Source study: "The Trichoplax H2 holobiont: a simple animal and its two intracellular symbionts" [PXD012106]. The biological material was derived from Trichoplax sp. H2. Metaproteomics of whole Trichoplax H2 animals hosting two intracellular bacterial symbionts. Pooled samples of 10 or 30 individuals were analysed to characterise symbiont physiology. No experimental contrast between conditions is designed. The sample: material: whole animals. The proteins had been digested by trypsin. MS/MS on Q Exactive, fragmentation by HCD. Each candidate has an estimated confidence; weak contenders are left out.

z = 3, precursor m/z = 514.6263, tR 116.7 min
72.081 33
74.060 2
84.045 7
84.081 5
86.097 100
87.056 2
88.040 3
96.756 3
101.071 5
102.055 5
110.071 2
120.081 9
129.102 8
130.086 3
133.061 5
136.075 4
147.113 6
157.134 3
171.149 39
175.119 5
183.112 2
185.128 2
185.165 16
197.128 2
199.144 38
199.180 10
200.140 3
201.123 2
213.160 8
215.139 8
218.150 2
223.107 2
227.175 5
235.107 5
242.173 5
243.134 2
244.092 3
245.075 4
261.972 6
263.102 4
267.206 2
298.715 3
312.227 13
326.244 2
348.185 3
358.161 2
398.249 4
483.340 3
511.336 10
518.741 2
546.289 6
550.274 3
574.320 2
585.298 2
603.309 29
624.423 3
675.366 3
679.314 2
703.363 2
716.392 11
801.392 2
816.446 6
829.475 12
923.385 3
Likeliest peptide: LRQLIDQTDQIAK
Estimated confidence: confident
Mods: none | Theoretical neutral mass: 1540.8573 Da | Precursor mass error: -0.2 ppm | Share of listed intensity explained: 34% | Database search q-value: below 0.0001 | From protein: GOLD domain-containing protein (TRIADDRAFT_38009, B3S308) | Protein positions: 143-155 | Order not fixed by the main ion series: L1-Q3, D6-Q7, D9-I11
Matched peaks:
72.081 33 ?
74.060 2 y1^2
84.045 7 imm. Q-NH3
84.081 5 imm. K-NH3
86.097 100 imm. L/I
87.056 2 ?
88.040 3 imm. D
96.756 3 ?
101.071 5 imm. Q
102.055 5 ?
110.071 2 ?
120.081 9 ?
129.102 8 y1-H2O
130.086 3 y1-NH3
133.061 5 ?
136.075 4 ?
147.113 6 y1
157.134 3 ?
171.149 39 ?
175.119 5 ?
183.112 2 ?
185.128 2 ?
185.165 16 ?
197.128 2 ?
199.144 38 ?
199.180 10 ?
200.140 3 y2-H2O
201.123 2 y2-NH3
213.160 8 ?
215.139 8 ?
218.150 2 y2
223.107 2 ?
227.175 5 ?
235.107 5 ?
242.173 5 ?
243.134 2 ?
244.092 3 ?
245.075 4 ?
261.972 6 ?
263.102 4 ?
267.206 2 ?
298.715 3 ?
312.227 13 ?
326.244 2 ?
348.185 3 ?
358.161 2 ?
398.249 4 b3
483.340 3 a4
511.336 10 b4
518.741 2 ?
546.289 6 ?
550.274 3 ?
574.320 2 y5
585.298 2 ?
603.309 29 ?
624.423 3 b5
675.366 3 y6
679.314 2 ?
703.363 2 ?
716.392 11 ?
801.392 2 ?
816.446 6 ?
829.475 12 ?
923.385 3 ?
Looks chimeric with: VVLLGPTGSGK (2+), giving 199.144 b2 | 312.227 b3 | 348.185 y4 | 546.289 y6 | 603.309 y7 | 716.392 y8 | 829.475 y9